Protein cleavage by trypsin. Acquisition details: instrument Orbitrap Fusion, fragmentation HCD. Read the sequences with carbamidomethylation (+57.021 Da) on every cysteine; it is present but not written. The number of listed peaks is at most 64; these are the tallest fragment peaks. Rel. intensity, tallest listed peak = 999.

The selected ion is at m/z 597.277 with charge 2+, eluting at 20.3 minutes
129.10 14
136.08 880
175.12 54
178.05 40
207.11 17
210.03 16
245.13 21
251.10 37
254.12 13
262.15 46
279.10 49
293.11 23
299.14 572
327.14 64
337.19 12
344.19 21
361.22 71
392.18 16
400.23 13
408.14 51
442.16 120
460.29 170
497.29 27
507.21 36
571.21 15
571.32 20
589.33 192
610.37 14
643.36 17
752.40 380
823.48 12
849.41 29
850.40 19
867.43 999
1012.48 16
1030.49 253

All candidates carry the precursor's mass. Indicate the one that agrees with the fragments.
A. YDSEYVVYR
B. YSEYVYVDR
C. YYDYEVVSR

YYDYEVVSR, choice C. b and y ions with a match: 3 for A, 3 for B and 10 for C.

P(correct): 0.99
Assignments: 175.12 (y1); 262.15 (y2); 361.22 (y3); 460.29 (y4); 589.33 (y5); 752.40 (y6); 867.43 (y7); 1030.49 (y8); 327.14 (b2); 442.16 (b3); 245.13 (y2-NH3); 344.19 (y3-NH3); 571.32 (y5-H2O); 849.41 (y7-H2O); 850.40 (y7-NH3); 1012.48 (y8-H2O); 299.14 (a2); 251.10 (YD-CO internal); 279.10 (YD internal); 293.11 (YE internal); 392.18 (YEV internal); 408.14 (DYE internal); 507.21 (DYEV internal); 571.21 (YDYE internal); 136.08 (imm(Y))